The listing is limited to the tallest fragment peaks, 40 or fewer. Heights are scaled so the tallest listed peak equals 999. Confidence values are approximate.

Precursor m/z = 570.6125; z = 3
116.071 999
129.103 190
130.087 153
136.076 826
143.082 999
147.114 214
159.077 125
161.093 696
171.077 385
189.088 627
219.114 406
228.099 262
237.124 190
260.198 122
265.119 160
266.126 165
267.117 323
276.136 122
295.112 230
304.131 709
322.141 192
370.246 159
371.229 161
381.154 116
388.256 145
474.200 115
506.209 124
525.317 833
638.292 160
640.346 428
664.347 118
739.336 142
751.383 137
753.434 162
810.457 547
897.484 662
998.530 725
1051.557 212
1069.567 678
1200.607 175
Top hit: STGTYMATSGLDHQLK, near certain, 99%
Modifications: none
Molecular formula: C72H116N20O26S
Explained intensity: 76%
Residues whose order the peaks leave open: S1-T2, G3-Y5
Identified fragments: 147.114 y1 +K, 260.198 y2 +L, 388.256 y3 +Q, 525.317 y4 +H, 640.346 y5 +D, 753.434 y6 +L, 810.457 y7 +G, 897.484 y8 +S, 998.530 y9 +T, 1069.567 y10 +A, 1200.607 y11 +M, 189.088 b2 +ST, 129.103 y1-H2O, 130.087 y1-NH3, 370.246 y3-H2O, 371.229 y3-NH3, 1051.557 y10-H2O, 171.077 b2-H2O, 228.099 b3-H2O, 161.093 a2, 159.077 int. TG, 237.124 int. TY-CO, 265.119 int. TY, 266.126 int. HQ, 267.117 int. YM-CO, 295.112 int. YM, 304.131 int. GTY-H2O, 322.141 int. GTY, 381.154 int. DHQ, 136.076 Imm-Y

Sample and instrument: This one is from Homo sapiens. Which fragmentation method? HCD.